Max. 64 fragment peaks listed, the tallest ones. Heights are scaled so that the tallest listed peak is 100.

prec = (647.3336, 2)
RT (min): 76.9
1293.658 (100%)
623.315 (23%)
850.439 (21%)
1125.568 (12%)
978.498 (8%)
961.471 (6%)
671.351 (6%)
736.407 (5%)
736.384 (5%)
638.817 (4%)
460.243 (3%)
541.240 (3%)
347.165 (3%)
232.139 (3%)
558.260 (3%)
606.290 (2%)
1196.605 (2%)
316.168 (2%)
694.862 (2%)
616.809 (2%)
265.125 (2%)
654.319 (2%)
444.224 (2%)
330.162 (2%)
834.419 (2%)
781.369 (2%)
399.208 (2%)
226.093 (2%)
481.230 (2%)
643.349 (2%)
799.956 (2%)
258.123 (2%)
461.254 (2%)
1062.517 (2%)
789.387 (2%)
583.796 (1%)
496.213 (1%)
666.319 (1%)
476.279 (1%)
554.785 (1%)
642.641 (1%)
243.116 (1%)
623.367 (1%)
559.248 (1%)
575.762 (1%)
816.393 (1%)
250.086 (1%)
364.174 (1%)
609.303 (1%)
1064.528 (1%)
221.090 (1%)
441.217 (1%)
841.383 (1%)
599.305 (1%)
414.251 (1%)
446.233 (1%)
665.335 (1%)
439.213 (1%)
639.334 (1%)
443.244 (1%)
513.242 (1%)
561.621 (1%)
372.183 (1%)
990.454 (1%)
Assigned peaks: y(2) (232.139) | y(3) (347.165) | y(4) (460.243) | y(5) (623.315) | y(6) (736.407) | y(7) (850.439) | y(8) (978.498) | y(9) (1125.568) | y(10) (1196.605) | b(3) (316.168) | b(4) (444.224) | b(5) (558.260) | b(6) (671.351) | b(7) (834.419) | b(9) (1062.517) | y(5)-NH3 (606.290) | y(8)-NH3 (961.471) | y(9)-NH3²⁺ (554.785) | b(5)-NH3 (541.240) | b(6)-NH3 (654.319) | b(7)-H2O (816.393) | parent-NH3²⁺ (638.817) | parent (1293.658)
Best match: PAFQNLYLDGR (firm, 99%)
Mods: none; Chemical formula: C59H88N16O17; Calculated mass: 1292.6513 Da; Explained intensity: 78%; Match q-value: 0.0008; Organism: Flavobacterium johnsoniae; Precursor neutral mass: 1292.653 Da; Cleavage: one end was not made by the enzyme

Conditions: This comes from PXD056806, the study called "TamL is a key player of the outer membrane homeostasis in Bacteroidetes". Organism(s): Flavobacterium johnsoniae. Recorded for this sample: medium: CYE medium. The protein sample was treated with trypsin for digestion. Acquisition was done on timsTOF Pro.